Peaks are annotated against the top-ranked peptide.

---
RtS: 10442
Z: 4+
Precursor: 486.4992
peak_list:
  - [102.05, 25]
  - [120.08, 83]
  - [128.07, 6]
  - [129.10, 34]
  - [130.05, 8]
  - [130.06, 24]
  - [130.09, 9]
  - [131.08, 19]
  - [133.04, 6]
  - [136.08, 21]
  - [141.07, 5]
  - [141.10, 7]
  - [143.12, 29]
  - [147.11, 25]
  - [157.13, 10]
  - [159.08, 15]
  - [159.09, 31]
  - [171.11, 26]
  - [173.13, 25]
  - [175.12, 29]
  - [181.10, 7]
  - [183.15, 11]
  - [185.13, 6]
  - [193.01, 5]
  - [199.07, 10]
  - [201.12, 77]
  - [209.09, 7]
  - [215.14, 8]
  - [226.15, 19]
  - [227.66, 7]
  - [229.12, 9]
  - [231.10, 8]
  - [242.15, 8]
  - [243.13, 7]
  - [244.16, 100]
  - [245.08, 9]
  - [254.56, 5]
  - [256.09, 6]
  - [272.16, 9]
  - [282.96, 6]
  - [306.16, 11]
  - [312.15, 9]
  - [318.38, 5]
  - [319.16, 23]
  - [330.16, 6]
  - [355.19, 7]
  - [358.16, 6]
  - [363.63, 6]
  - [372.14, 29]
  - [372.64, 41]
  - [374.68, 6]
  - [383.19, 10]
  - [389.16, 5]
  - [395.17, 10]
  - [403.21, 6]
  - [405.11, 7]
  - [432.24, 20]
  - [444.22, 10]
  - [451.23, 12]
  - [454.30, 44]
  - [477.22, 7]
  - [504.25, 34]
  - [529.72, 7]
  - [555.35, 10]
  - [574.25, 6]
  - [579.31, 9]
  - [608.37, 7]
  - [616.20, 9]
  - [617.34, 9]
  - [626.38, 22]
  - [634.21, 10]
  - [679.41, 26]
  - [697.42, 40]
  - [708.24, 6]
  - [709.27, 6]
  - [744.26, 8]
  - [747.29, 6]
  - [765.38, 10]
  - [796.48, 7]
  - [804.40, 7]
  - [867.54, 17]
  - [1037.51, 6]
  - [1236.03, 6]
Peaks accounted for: y1 (147.11) | y2 (244.16) | y4 (454.30) | y4^2 (227.66) | y5 (555.35) | y6 (626.38) | y7 (697.42) | y8 (796.48) | y9 (867.54) | b2 (159.08) | b6 (634.21) | b7 (747.29) | y1-H2O (129.10) | y1-NH3 (130.09) | y2-H2O (226.15) | y6-H2O (608.37) | y7-H2O (679.41) | b2-H2O (141.07) | b3-H2O (256.09) | b6-H2O (616.20) | a2 (131.08) | int. AVA (242.15) | int. SIA (272.16) | int. IES-H2O (312.15) | int. IES (330.16) | int. DEC[+57.0215] (405.11) | imm E (102.05) | imm C(cam) (133.04)
Suggested sequence: GTDEC[+57.0215]AIESIAVAATPIPK, 99%
Modifications: carbamidomethylation on C5 | Monoisotopic mass: 1941.9717 Da | Matched intensity: 39% | From protein: Dipeptidyl peptidase 1 (CTSC, P53634) | Order not shown by the fragments: G1-T2, D3-A6, E8-I10, P16-I17

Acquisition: organism=Homo sapiens. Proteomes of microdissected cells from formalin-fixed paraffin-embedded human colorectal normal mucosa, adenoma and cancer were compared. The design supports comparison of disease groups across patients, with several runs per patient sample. The sample: material: colorectal tissue, microdissected cells (FFPE); clinical group: normal mucosa. Proteolytic enzyme: trypsin. Fragmentation was done with HCD.